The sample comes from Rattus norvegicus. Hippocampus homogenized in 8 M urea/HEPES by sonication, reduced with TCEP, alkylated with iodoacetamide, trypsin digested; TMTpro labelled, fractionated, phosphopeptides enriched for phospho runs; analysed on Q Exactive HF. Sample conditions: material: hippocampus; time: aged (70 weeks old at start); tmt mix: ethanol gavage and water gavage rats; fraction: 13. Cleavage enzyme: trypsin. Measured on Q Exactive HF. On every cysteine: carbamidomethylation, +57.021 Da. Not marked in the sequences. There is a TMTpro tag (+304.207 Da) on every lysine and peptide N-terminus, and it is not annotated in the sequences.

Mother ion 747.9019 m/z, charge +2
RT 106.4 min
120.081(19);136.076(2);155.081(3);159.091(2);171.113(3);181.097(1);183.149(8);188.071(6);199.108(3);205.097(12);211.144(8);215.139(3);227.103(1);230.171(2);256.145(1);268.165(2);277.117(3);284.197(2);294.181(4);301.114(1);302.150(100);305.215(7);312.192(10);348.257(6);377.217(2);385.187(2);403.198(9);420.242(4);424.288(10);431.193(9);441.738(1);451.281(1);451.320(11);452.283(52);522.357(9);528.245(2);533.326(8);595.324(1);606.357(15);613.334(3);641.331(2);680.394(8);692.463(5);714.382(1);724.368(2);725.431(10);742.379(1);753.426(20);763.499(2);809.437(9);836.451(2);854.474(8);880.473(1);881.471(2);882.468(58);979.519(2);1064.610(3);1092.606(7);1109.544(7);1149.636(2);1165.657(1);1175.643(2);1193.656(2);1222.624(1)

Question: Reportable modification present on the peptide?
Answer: No, none.

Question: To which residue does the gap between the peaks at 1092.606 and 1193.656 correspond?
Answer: They sit 101.050 apart, and that matches threonine (T) (residue mass 101.048).

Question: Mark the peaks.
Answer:
| m/z | ion |
|---|---|
| 120.081 | imm F |
| 155.081 | internal-PG |
| 159.091 | imm W |
| 171.113 | internal-TP-CO |
| 181.097 | internal-TP-H2O |
| 183.149 | internal-PL-CO |
| 199.108 | internal-TP |
| 205.097 | y1 |
| 211.144 | internal-PL |
| 215.139 | internal-LT |
| 227.103 | internal-EP |
| 277.117 | internal-FE |
| 294.181 | internal-PLT-H2O |
| 302.150 | y2 |
| 305.215 | cleaved tag |
| 312.192 | internal-PLT |
| 385.187 | y3-H2O |
| 403.198 | y3 |
| 424.288 | a1 |
| 431.193 | internal-PGFE |
| 452.283 | b1 |
| 528.245 | internal-PGFEP |
| 595.324 | y5-H2O |
| 606.357 | b3 |
| 613.334 | y5 |
| 641.331 | internal-PGFEPL |
| 724.368 | y6-H2O |
| 725.431 | a4 |
| 742.379 | y6 |
| 753.426 | b4 |
| 854.474 | a5 |
| 882.468 | b5 |
| 979.519 | b6 |
| 1064.610 | a7 |
| 1092.606 | b7 |
| 1165.657 | a8 |
| 1175.643 | b8-H2O |
| 1193.656 | b8 |

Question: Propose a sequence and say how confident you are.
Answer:
* FPGFEPLTPW (0.99)

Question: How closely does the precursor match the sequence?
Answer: Calculated m/z 747.9012 implies an error of +0.9 ppm.